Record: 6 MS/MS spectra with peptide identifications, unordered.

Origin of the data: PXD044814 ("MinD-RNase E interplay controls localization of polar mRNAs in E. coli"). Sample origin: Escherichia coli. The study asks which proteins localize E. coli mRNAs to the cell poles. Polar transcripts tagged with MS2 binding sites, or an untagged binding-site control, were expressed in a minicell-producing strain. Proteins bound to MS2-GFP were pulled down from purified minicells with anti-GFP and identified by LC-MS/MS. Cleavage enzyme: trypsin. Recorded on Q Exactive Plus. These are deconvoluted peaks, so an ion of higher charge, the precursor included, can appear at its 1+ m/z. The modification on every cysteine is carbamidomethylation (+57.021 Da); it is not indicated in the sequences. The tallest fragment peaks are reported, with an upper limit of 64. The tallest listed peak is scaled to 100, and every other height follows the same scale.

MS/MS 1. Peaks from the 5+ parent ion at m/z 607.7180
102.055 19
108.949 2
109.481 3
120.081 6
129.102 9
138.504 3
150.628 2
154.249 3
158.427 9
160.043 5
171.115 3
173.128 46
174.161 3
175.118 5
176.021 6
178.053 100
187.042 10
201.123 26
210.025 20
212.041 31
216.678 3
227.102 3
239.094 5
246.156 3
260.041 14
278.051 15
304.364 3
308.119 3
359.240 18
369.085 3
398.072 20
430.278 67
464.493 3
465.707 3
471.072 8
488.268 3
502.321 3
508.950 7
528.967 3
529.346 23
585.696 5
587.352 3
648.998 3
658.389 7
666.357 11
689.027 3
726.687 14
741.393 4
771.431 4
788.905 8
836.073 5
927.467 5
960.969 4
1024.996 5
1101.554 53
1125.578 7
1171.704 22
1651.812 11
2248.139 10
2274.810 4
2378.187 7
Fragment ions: [(175.118, "y(1)"), (246.156, "y(2)"), (359.240, "y(3)"), (430.278, "y(4)"), (529.346, "y(5)"), (658.389, "y(6)"), (201.123, "b(2)"), (2248.139, "b(23)"), (836.073, "b(25)^3"), (741.393, "b(8)-18"), (173.128, "a(2)"), (102.055, "E immonium"), (120.081, "F immonium")]
Call: TVIGFGSPNKAGKEEAHGAPLGEEEVALAR, highly likely
Elemental formula: C132H212N38O44
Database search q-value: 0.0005

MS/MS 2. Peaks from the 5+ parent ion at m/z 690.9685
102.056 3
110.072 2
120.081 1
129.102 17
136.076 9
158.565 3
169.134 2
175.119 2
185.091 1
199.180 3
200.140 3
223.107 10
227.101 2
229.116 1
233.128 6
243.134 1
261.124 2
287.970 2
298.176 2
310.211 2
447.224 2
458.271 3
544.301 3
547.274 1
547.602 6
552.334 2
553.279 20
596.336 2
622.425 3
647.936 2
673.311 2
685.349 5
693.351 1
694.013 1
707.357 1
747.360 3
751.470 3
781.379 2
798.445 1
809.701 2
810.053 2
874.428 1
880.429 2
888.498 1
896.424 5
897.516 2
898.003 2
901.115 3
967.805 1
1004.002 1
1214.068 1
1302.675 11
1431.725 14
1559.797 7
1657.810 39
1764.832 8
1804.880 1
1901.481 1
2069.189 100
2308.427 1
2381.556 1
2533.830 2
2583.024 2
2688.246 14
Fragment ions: [(175.119, "y(1)"), (458.271, "y(8)^2"), (544.301, "y(10)^2"), (1302.675, "y(12)"), (1431.725, "y(13)"), (1657.810, "y(15)"), (553.279, "y(15)^3"), (200.140, "b(2)"), (622.425, "b(6)"), (751.470, "b(7)"), (897.516, "b(16)^2"), (707.357, "y(13)-18^2"), (888.498, "b(16)-18^2"), (310.211, "internal PVL"), (102.056, "E immonium")]
Call: AKPVLLEPIM[Oxidation]KVEVETPEENTGDVIGDLSRR, highly likely
Elemental formula: C149H252N40O51S
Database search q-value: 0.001

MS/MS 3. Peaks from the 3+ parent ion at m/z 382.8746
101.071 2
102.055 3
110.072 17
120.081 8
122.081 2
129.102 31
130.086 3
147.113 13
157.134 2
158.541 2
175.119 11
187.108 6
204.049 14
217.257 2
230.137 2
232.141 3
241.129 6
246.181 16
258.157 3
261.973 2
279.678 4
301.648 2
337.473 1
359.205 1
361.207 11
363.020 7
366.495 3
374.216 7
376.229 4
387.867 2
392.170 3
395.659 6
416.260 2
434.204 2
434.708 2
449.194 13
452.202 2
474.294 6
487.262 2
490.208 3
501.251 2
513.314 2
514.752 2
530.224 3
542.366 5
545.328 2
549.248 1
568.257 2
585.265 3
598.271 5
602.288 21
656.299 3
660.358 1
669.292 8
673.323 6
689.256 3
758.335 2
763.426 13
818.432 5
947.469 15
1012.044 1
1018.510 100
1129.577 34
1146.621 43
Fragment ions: [(147.113, "y(1)"), (246.181, "y(2)"), (361.207, "y(3)"), (474.294, "y(4)"), (545.328, "y(5)"), (660.358, "y(6)"), (258.157, "b(2)"), (359.205, "b(3)"), (487.262, "b(4)"), (602.288, "b(5)"), (301.648, "b(5)^2"), (673.323, "b(6)"), (129.102, "y(1)-18"), (130.086, "y(1)-17"), (241.129, "b(2)-17"), (585.265, "b(5)-17"), (656.299, "b(6)-17"), (101.071, "Q immonium")]
Call: TRTQDAIDVK, almost certain
Elemental formula: C47H83N15O18
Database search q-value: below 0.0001

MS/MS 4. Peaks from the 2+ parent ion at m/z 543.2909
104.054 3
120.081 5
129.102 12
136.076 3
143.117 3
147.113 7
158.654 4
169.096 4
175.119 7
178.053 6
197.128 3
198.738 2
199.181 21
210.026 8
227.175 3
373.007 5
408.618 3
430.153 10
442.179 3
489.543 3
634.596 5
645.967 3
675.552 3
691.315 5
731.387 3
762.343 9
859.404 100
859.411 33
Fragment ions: [(175.119, "y(1)"), (691.315, "y(5)"), (859.404, "y(7)"), (227.175, "b(2)"), (199.181, "a(2)"), (169.096, "internal PA")]
Call: LIPADWQSR, almost certain
Elemental formula: C49H76N14O14
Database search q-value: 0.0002

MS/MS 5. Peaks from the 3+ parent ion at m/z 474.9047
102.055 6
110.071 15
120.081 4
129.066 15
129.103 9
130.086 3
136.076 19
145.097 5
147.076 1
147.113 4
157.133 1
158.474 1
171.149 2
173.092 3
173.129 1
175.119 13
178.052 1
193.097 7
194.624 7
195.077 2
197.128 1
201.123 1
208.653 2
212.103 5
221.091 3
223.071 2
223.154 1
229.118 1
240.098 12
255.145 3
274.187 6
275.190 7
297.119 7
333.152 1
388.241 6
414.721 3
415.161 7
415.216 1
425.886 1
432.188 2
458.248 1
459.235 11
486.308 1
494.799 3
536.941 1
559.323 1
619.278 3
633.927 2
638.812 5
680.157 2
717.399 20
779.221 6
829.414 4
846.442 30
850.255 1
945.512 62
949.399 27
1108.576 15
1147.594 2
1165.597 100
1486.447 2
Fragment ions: [(175.119, "y(1)"), (388.241, "y(3)"), (194.624, "y(3)^2"), (717.399, "y(6)"), (846.442, "y(7)"), (945.512, "y(8)"), (1108.576, "y(9)"), (1165.597, "y(10)"), (829.414, "y(7)-17"), (414.721, "y(7)-18^2"), (415.216, "y(7)-17^2"), (1147.594, "y(10)-18"), (638.812, "y(11)-17^2"), (240.098, "b(2)-18"), (297.119, "b(3)-18"), (102.055, "a(1)"), (193.097, "internal GY-28"), (201.123, "internal VE-28"), (221.091, "internal GY"), (229.118, "internal VE"), (136.076, "Y immonium")]
Call: EQGYVETLDGRR, almost certain
Elemental formula: C59H95N19O22
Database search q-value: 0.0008

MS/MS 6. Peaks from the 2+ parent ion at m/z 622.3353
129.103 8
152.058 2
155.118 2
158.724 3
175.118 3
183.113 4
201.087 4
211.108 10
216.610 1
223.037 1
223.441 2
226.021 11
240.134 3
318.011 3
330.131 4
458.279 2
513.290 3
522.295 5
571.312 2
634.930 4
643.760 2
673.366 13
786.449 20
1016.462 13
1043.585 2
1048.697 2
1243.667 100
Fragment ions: [(175.118, "y(1)"), (673.366, "y(6)"), (786.449, "y(7)"), (1043.585, "y(9)"), (522.295, "y(9)^2"), (201.087, "b(2)"), (330.131, "b(3)"), (571.312, "b(5)"), (513.290, "y(9)-18^2"), (1243.667, "parent")]
Call: AEEKIDNAVVR, almost certain
Elemental formula: C52H90N16O19
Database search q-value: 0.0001